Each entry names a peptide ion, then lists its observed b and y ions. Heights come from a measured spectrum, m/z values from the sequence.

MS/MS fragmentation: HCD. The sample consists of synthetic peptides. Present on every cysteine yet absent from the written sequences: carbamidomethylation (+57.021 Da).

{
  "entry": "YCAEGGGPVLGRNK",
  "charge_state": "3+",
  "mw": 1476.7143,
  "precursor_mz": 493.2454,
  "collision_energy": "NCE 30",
  "mz_values": [147.113,261.156,294.185,324.101,392.245,395.138,417.257,420.756,449.267,474.278,477.778,524.181,542.299,577.817,587.362,657.833,686.431,695.245,783.484,840.505,891.367,897.526,954.548,1083.591],
  "intensity_values": [4.0,2.0,4.0,25.0,14.0,4.0,3.0,11.0,9.0,48.0,48.0,1.0,31.0,100.0,49.0,45.0,12.0,12.0,18.0,7.0,3.0,6.0,24.0,6.0],
  "label": ["y1","y2","y5 2+","b2","y7 2+","b3","y3","y8 2+","y9 2+","y4","y10 2+","b4","y11 2+","y12 2+","y5","y13 2+","y6","b7","y7","y8","b9","y9","y10","y11"]
}

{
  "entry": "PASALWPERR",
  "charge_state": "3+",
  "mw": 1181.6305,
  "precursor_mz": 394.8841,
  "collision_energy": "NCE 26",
  "mz_values": [166.114,169.097,175.119,256.129,279.161,327.166,331.220,372.201,428.743,440.250,464.262,507.778,543.296,557.315,743.395],
  "intensity_values": [3.0,8.0,6.0,2.0,4.0,2.0,7.0,4.0,4.0,2.0,6.0,72.0,100.0,10.0,2.0],
  "label": ["y2 2+","b2","y1","b3","y4 2+","b4","y2","y5 2+","y6 2+","b5","y7 2+","y8 2+","y9 2+","y4","y5"]
}

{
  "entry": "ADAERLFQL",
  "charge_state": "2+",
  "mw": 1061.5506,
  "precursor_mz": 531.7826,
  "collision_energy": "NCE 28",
  "mz_values": [132.102,187.071,258.108,260.160,328.672,387.151,402.206,407.229,466.235,543.252,656.336,676.414,803.405,805.457,876.494,931.463,991.521],
  "intensity_values": [29.0,42.0,10.0,23.0,3.0,2.0,12.0,6.0,13.0,17.0,37.0,11.0,100.0,16.0,48.0,48.0,12.0],
  "label": ["y1","b2","b3","y2","b6 2+","b4","b7 2+","y3","b8 2+","b5","b6","y5","b7","y6","y7","b8","y8"]
}